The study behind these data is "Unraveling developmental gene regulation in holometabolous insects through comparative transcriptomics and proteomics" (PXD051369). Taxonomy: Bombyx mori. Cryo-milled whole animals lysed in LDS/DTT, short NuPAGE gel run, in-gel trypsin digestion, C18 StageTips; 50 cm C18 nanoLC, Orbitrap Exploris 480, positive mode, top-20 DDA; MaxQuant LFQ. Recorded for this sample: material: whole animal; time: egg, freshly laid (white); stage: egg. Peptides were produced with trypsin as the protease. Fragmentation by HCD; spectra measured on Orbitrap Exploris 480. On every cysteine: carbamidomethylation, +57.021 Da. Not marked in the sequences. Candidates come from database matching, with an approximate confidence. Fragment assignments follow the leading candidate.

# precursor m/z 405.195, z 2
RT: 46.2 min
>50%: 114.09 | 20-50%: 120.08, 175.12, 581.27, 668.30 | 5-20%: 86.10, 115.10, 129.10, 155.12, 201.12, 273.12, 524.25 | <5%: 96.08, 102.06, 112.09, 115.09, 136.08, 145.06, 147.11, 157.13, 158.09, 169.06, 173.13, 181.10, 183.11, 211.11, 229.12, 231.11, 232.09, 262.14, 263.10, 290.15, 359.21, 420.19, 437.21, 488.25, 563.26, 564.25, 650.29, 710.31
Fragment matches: 175.12 y1 +R, 290.15 y2 +D, 437.21 y3 +F, 524.25 y4 +S, 581.27 y5 +G, 668.30 y6 +S, 229.12 b2 +(ac)-VS, 158.09 y1-NH3, 273.12 y2-NH3, 420.19 y3-NH3, 563.26 y5-H2O, 564.25 y5-NH3, 650.29 y6-H2O, 211.11 b2-H2O, 114.09 a1, 201.12 a2, 145.06 SG internal, 232.09 SGS internal, 263.10 FD internal, 112.09 immonium R-NH3, 120.08 immonium F
Proposed sequence: (ac)-VSGSFDR (prob. 0.80); or other (prob. 0.20)
Neutral mass: 808.375 Da